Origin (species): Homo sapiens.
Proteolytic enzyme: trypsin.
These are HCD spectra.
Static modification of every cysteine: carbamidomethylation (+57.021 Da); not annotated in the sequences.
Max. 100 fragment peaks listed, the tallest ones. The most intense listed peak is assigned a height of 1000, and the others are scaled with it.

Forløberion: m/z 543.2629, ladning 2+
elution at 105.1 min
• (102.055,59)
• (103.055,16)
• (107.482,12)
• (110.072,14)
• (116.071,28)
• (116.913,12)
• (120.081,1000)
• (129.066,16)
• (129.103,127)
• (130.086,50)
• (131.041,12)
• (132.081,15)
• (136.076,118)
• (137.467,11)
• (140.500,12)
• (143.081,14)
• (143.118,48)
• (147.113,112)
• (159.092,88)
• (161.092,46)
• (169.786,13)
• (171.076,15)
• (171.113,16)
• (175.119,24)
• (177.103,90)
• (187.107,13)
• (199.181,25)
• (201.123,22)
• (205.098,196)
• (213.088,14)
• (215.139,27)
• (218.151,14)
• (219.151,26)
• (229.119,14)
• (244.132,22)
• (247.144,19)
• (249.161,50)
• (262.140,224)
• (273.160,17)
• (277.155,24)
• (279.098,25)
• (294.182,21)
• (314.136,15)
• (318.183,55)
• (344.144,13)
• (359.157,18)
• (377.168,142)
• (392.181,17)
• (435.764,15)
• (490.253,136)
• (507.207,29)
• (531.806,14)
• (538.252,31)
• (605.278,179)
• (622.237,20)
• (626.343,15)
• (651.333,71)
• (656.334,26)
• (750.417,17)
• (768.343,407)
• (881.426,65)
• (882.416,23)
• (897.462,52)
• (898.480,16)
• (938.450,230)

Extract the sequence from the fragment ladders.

Precursor m/z 543.2629, charge 2+, neutral mass 1084.511 Da.

Series: y; read from: C-terminus; start: water plus a proton (19.018):
y1 147.113: +128.095 = K
y2 262.140: +115.027 = maybe D
y3 377.168: +115.028 = D
y4 490.253: +113.085 = L/I
y5 605.278: +115.025 = D
y6 768.343: +163.065 = Y
y7 881.426: +113.083 = L/I
y8 938.450: +57.024 = G
Last y -> MH+ (whole peptide): 147.07 = F

b ladder, read from the N-terminal end, beginning with a proton (1.007):
b2 205.098: +204.091 = a gap consistent with F + G
b3 318.183: +113.085 = L/I

Together the steps give FGLYDLD<115.027>K, with each open stretch written as its mass. L = Leu or Ile.

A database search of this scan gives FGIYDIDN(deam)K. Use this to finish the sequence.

N(deam) accounts for the 115.027 gap (calc. 115.027).
Total: 1084.508 Da calculated, 1084.511 Da from the precursor.

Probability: 99%
Ions assigned:
m/z 147.113: y1
m/z 262.140: y2
m/z 377.168: y3
m/z 490.253: y4
m/z 605.278: y5
m/z 768.343: y6
m/z 881.426: y7
m/z 938.450: y8
m/z 205.098: b2
m/z 318.183: b3
m/z 129.103: y1-H2O
m/z 130.086: y1-NH3
m/z 244.132: y2-H2O
m/z 359.157: y3-H2O
m/z 177.103: a2
m/z 143.118: int. GI-CO
m/z 171.113: int. GI
m/z 201.123: int. DI-CO
m/z 229.119: int. DI
m/z 249.161: int. IY-CO
m/z 277.155: int. IY
m/z 279.098: int. YD
m/z 344.144: int. DID
m/z 392.181: int. IYD
m/z 507.207: int. YDID
m/z 120.081: immonium F
m/z 136.076: immonium Y